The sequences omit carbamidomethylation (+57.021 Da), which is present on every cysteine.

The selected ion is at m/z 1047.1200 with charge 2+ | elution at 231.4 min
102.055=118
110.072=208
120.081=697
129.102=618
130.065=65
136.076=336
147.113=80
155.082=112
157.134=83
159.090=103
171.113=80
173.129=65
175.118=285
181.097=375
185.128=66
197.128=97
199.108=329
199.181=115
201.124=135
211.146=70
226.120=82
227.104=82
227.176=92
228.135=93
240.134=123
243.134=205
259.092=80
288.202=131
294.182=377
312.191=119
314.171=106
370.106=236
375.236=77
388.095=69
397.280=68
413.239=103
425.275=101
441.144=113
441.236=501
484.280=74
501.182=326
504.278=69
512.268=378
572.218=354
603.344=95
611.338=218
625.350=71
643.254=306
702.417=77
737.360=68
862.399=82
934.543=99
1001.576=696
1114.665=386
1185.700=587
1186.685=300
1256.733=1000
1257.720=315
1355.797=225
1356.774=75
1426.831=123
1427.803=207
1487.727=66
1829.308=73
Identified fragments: {"175.118": "y1 +R", "288.202": "y2 +L", "375.236": "y3 +S", "504.278": "y4 +E", "603.344": "y5 +V", "702.417": "y6 +V", "1001.576": "y9 +GNK", "1114.665": "y10 +L", "1185.700": "y11 +A", "1256.733": "y12 +A", "1355.797": "y13 +V", "1426.831": "y14 +A", "227.176": "b2 +IL", "425.275": "b4 +PT", "199.181": "a2", "397.280": "a4", "294.182": "int(LPT-H2O)", "312.191": "int(LPT)", "314.171": "int(LEA)", "413.239": "int(LEAV)", "441.236": "int(PTLE)", "512.268": "int(PTLEA)", "611.338": "int(PTLEAV)", "102.055": "imm E"}
Assignment: ILPTLEAVAALGNKVVESLR [near certain]
Modifications: none
Chemical formula: C94H165N25O28
Precursor mass error: -0.1 ppm
Share of listed intensity explained: 46%
Organism: Homo sapiens
Neutral mass: 2092.225 Da
Residues the ladder does not order: P3-T4, L5-E6, G12-K14

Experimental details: The sample analysed here came from Homo sapiens. Sample details: material: primary fibroblasts; treatment: untreated control; extract: nuclear protein fraction; method: LC-MS/MS Q Exactive, data-dependent, label-free. Proteolysis was carried out with trypsin. Which fragmentation method? HCD.